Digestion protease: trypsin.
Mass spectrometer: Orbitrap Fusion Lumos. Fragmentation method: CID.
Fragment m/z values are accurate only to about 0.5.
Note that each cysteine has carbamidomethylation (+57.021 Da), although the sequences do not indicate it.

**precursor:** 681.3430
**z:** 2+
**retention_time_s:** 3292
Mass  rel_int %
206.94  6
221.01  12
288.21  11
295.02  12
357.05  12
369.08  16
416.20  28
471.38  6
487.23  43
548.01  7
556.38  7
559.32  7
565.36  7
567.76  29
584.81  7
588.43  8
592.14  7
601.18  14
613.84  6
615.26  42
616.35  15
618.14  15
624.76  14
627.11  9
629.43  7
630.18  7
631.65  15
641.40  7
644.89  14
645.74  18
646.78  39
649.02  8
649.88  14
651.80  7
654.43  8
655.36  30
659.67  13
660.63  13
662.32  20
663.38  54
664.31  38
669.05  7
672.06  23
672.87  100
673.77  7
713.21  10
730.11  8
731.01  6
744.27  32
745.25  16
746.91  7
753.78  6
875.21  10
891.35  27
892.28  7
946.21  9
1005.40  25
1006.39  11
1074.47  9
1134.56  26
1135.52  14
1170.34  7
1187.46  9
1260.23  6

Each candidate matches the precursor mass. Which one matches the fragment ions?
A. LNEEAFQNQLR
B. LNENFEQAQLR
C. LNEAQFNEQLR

Result: B, LNENFEQAQLR. Matches among the b and y ions: 10 for A, 18 for B and 12 for C.

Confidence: 0.99
Fragment ions:
* 288.21 = y2+
* 357.05 = b3+
* 416.20 = y3+
* 487.23 = y4+
* 567.76 = y9++
* 601.18 = b5-NH3+
* 615.26 = y5+
* 616.35 = y5+ isotope
* 618.14 = b5+
* 624.76 = y10++
* 672.06 = parent-H2O++
* 730.11 = b6-NH3+
* 744.27 = y6+
* 745.25 = y6+ isotope
* 875.21 = b7+
* 891.35 = y7+
* 892.28 = y7+ isotope
* 946.21 = b8+
* 1005.40 = y8+
* 1006.39 = y8+ isotope
* 1074.47 = b9+
* 1134.56 = y9+
* 1135.52 = y9+ isotope
* 1170.34 = b10-NH3+
* 1187.46 = b10+